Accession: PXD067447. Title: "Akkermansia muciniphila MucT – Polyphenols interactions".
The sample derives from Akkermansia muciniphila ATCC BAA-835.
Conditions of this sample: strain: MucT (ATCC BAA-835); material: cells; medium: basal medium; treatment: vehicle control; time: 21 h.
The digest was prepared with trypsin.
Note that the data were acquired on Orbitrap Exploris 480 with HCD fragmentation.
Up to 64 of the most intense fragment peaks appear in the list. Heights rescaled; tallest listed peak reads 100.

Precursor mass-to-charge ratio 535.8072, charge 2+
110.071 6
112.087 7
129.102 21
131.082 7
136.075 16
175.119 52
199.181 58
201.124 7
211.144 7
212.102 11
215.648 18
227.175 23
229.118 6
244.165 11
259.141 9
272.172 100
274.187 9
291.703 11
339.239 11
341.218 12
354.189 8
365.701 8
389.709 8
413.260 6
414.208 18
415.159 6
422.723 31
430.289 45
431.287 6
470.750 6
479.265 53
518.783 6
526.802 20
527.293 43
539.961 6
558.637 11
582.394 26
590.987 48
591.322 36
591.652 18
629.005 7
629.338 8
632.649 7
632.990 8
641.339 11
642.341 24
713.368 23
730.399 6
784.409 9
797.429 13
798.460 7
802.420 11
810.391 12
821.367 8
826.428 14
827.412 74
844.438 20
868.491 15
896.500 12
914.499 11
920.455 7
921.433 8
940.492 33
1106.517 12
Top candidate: ILNANDRVR
How sure: 0.99
Modifications: none
Calculated mass: 1069.5992 Da
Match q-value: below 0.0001
Observed mass: 1069.600 Da
Order not fixed by the main ion series: A4-D6
Annotation:
112.087 → imm R-NH3
175.119 → y1
199.181 → a2
227.175 → b2
274.187 → y2
341.218 → b3
365.701 → y6^2
413.260 → y3-NH3
414.208 → y7-NH3^2
415.159 → internal NAND
422.723 → y7^2
430.289 → y3
470.750 → y8-NH3^2
479.265 → y8^2
526.802 → prec-H2O^2
527.293 → prec-NH3^2
713.368 → y6-NH3
730.399 → y6
797.429 → b7
826.428 → y7-H2O
827.412 → y7-NH3
844.438 → y7
896.500 → b8
940.492 → y8-NH3